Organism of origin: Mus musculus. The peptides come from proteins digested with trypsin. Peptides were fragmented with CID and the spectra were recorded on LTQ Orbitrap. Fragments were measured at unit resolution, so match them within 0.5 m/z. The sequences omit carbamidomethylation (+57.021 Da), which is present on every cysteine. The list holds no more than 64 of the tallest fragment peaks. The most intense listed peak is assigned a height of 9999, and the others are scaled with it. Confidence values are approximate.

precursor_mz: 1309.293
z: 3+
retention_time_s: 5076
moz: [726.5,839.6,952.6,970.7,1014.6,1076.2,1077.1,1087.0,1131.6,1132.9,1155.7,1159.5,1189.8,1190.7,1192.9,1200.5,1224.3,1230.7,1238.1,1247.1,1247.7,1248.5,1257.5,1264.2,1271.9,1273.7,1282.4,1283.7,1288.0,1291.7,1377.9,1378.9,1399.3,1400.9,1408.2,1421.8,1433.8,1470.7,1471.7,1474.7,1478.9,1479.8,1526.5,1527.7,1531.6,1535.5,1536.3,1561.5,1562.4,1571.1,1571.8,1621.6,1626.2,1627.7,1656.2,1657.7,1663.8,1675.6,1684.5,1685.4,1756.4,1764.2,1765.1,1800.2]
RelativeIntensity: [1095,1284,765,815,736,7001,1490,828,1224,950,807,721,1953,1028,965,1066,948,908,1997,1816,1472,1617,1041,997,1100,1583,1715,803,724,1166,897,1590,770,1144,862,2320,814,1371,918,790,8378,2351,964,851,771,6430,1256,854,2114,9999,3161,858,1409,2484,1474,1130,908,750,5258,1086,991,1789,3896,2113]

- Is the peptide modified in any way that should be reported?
  No, none to report.

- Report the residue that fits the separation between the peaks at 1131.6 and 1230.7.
  Here the gap is 99.1, a match for valine (V) with its residue mass of 99.1.

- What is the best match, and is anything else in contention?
  LTLACGGIALNSFDDLNPDCLGHAGLVYEYTLGEEK
Confidence: secure, 99%

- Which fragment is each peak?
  [(952.6, "b10-H2O"), (970.7, "b10"), (1076.2, "y19^2"), (1131.6, "y9"), (1132.9, "y20^2"), (1159.5, "b22^2"), (1189.8, "y21^2"), (1200.5, "y33^3"), (1230.7, "y10"), (1238.1, "y34^3 or y22-H2O^2"), (1247.1, "y22^2"), (1271.9, "y35^3"), (1400.9, "y12"), (1421.8, "y25^2"), (1433.8, "b14"), (1478.9, "y26^2"), (1531.6, "b15-NH3"), (1535.5, "y27^2"), (1571.1, "y28^2"), (1626.2, "b30^2"), (1627.7, "y29^2"), (1656.2, "y30^2"), (1684.5, "y31^2"), (1800.2, "y33^2")]

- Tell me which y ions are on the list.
  y9, y10, y12, y19, y20, y21, y22, y25, y26, y27, y28, y29, y30, y31, y33 and y35.

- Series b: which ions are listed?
  b10, b14, b22 and b30.

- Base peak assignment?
  Identity of m/z 1571.1: y28^2 - the last 28 residues (ALNSFDDLNPDCLGHAGLVYEYTLGEEK), charge 2+.